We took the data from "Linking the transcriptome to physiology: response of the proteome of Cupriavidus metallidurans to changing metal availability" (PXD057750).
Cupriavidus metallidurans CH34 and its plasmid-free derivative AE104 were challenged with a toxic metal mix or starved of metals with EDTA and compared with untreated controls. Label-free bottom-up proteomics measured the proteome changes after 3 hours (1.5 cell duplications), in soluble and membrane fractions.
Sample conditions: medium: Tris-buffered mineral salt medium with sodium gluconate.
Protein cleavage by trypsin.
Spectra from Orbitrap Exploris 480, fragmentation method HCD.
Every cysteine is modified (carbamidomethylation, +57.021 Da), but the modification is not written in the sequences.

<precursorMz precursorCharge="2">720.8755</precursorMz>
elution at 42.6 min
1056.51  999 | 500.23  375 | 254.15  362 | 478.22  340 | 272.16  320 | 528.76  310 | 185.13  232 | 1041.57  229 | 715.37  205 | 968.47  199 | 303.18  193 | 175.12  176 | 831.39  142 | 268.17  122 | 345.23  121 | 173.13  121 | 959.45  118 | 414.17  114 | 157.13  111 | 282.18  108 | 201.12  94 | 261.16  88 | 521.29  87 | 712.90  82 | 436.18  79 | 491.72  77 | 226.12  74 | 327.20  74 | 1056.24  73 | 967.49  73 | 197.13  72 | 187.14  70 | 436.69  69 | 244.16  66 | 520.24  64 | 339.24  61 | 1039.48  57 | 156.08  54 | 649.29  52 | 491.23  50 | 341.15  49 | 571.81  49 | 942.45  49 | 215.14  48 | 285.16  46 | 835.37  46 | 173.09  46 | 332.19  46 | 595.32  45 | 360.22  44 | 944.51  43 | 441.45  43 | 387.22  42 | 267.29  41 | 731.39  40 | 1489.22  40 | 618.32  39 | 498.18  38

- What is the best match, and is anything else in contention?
  IASLPQDQQDAVR
Assignment confidence: near certain
Alternatives: -

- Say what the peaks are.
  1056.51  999 y9 | 500.23  375 n/a | 254.15  362 b3-H2O | 478.22  340 n/a | 272.16  320 b3 | 528.76  310 y9(2+) | 185.13  232 b2 | 1041.57  229 n/a | 715.37  205 n/a | 968.47  199 n/a | 303.18  193 n/a | 175.12  176 y1 | 831.39  142 y7 | 268.17  122 n/a | 345.23  121 y3 | 173.13  121 int. SL-CO | 959.45  118 y8 | 414.17  114 n/a | 157.13  111 a2 | 282.18  108 n/a | 201.12  94 int. SL | 261.16  88 n/a | 521.29  87 n/a | 712.90  82 n/a | 436.18  79 n/a | 491.72  77 n/a | 226.12  74 int. PQ | 327.20  74 n/a | 1056.24  73 n/a | 967.49  73 n/a | 197.13  72 n/a | 187.14  70 n/a | 436.69  69 n/a | 244.16  66 a3 | 520.24  64 y9-NH3(2+) | 339.24  61 n/a | 1039.48  57 y9-NH3 | 156.08  54 n/a | 649.29  52 n/a | 491.23  50 n/a | 341.15  49 int. PQD | 571.81  49 n/a | 942.45  49 n/a | 215.14  48 n/a | 285.16  46 n/a | 835.37  46 n/a | 173.09  46 n/a | 332.19  46 n/a | 595.32  45 n/a | 360.22  44 n/a | 944.51  43 n/a | 441.45  43 n/a | 387.22  42 n/a | 267.29  41 n/a | 731.39  40 n/a | 1489.22  40 n/a | 618.32  39 n/a | 498.18  38 n/a

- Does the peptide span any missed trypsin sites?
  No site was missed.

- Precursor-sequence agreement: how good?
  The computed m/z is 720.8757; the error is therefore -0.3 ppm.

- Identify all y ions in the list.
  y1, y3, y7, y8 and y9.

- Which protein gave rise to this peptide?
  Methyltransferase (Rmet_4140, Q1LFR9), residues 210 to 222.